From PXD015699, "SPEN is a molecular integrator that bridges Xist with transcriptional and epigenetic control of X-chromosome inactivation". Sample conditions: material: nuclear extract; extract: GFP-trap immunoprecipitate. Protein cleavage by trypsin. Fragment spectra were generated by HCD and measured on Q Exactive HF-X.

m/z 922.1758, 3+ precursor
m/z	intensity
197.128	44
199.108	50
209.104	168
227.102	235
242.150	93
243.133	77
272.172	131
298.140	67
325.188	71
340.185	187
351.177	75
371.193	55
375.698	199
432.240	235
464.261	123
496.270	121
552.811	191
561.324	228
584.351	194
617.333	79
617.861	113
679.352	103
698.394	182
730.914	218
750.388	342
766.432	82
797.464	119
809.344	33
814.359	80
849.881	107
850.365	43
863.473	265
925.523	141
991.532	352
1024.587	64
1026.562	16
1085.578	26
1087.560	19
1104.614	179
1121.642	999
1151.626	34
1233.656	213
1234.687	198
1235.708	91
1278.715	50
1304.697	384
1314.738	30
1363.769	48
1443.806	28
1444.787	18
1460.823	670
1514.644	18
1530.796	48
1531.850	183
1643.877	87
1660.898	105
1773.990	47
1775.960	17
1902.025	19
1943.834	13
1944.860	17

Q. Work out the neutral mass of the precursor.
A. Mass (neutral) 2763.506 Da, computed as (m/z − 1.00728) × 3.

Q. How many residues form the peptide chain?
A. Residue count: 26.

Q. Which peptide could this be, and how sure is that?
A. HAAALSQALQLEAPELPVQVNPSKPR
Match confidence: very high

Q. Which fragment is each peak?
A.
197.128	internal PV
199.108	internal PE-28
209.104	b2
227.102	internal PE
242.150	internal LQ
243.133	internal LE
272.172	y2
298.140	internal EAP
325.188	internal PVQ
340.185	internal PEL
351.177	b4
371.193	internal QLE
375.698	b8^2+
432.240	b9^2+
464.261	b5
496.270	b10^2+
552.811	b11^2+
561.324	y10^2+
584.351	y5
617.333	b12^2+
617.861	y11^2+
679.352	b7
698.394	y6
730.914	y13^2+
750.388	b8
766.432	y14^2+
797.464	y7
863.473	b9
925.523	y8
991.532	b10
1024.587	y9
1104.614	b11
1121.642	y10
1233.656	b12
1234.687	y23-17^2+
1278.715	y24^2+
1304.697	b13
1363.769	y12
1443.806	y13-17
1460.823	y13
1530.796	b15
1531.850	y14
1643.877	b16
1660.898	y15
1773.990	y16

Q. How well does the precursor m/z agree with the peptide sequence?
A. From the calculated m/z, 922.1750, an error of +0.9 ppm follows.

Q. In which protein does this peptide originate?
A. Selenoprotein H (Selenoh, Q3UQA7), residues 44 to 69.